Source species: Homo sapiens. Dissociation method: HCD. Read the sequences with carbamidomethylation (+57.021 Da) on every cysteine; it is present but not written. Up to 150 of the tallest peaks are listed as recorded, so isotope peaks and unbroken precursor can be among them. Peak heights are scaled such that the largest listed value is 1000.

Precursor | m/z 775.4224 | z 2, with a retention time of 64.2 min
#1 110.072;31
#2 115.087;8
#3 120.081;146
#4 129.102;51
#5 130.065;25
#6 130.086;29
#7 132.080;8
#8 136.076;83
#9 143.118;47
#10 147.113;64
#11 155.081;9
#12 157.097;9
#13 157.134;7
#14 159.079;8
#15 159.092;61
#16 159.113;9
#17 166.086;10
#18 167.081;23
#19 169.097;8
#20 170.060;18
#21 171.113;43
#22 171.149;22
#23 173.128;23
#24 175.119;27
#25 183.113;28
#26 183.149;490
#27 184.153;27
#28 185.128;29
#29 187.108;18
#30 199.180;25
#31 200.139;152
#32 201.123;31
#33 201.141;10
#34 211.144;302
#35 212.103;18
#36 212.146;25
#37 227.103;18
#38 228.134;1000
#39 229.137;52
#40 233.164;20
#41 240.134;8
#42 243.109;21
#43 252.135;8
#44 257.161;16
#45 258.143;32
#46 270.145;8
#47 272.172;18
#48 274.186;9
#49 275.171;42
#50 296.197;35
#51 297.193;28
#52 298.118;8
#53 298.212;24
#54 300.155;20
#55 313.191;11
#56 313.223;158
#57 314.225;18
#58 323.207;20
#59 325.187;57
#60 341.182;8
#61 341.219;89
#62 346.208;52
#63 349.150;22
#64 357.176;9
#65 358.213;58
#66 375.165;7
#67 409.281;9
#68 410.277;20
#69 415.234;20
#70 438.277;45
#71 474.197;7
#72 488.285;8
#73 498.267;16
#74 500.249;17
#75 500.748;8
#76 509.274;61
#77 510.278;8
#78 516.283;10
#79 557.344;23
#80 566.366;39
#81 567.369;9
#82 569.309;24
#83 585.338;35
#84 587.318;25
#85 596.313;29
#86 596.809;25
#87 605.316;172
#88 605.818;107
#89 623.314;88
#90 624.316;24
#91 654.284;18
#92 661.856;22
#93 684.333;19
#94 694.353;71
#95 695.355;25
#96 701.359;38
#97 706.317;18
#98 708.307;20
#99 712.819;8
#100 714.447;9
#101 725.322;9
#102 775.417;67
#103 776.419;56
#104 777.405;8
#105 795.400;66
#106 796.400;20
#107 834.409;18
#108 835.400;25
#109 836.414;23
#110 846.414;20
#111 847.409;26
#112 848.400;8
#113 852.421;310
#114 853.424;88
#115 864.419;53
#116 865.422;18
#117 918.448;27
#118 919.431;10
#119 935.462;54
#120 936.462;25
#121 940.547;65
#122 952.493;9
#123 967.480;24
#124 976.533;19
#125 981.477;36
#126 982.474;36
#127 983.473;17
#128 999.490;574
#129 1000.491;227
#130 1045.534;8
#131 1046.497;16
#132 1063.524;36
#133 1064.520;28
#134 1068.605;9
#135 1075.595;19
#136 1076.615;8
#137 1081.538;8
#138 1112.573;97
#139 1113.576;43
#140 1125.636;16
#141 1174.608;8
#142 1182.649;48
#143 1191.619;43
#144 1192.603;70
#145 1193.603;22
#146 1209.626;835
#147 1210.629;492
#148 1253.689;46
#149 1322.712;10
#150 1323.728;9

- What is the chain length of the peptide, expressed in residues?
  Residues: 15.

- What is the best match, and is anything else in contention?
  GGIIPIFGTANYAQK
Assignment confidence: near certain
Competing matches: none in contention

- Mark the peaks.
  120.081 [Imm-F]; 129.102 [y1-H2O]; 130.086 [y1-NH3]; 136.076 [Imm-Y]; 143.118 [internal-GI-CO]; 147.113 [y1]; 171.113 [internal-GI]; 183.149 [internal-IP-CO]; 184.153 [internal-IP-CO M+1]; 200.139 [a3]; 201.141 [a3 M+1]; 211.144 [internal-IP]; 212.146 [internal-IP M+1]; 228.134 [b3]; 229.137 [b3 M+1]; 257.161 [y2-H2O]; 258.143 [y2-NH3]; 275.171 [y2]; 313.223 [a4]; 314.225 [a4 M+1]; 323.207 [b4-H2O]; 341.219 [b4]; 346.208 [y3]; 349.150 [internal-ANY]; 358.213 [internal-PIF]; 415.234 [internal-PIFG]; 500.249 [y9(2+)]; 500.748 [y9(2+) M+1]; 509.274 [y4]; 510.278 [y4 M+1]; 516.283 [internal-PIFGT]; 587.318 [internal-PIFGTA]; 596.313 [y11-H2O(2+)]; 596.809 [y11-H2O(2+) M+1]; 605.316 [y11(2+)]; 605.818 [y11(2+) M+1]; 623.314 [y5]; 624.316 [y5 M+1]; 661.856 [y12(2+)]; 694.353 [y6]; 695.355 [y6 M+1]; 775.417 [p(2+)]; 795.400 [y7]; 796.400 [y7 M+1]; 834.409 [y8-H2O]; 835.400 [y8-NH3]; 852.421 [y8]; 853.424 [y8 M+1]; 981.477 [y9-H2O]; 982.474 [y9-H2O M+1]; 983.473 [y9-H2O M+2]; 999.490 [y9]; 1000.491 [y9 M+1]; 1112.573 [y10]; 1113.576 [y10 M+1]; 1191.619 [y11-H2O]; 1192.603 [y11-NH3]; 1193.603 [y11-NH3 M+1]; 1209.626 [y11]; 1210.629 [y11 M+1]; 1322.712 [y12]

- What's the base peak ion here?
  Identity of m/z 228.134: b3 - the first 3 residues (GGI), charge 1+.

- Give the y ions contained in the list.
  y1, y2, y3, y4, y5, y6, y7, y8, y9, y10, y11 and y12.

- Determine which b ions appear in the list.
  b3 and b4.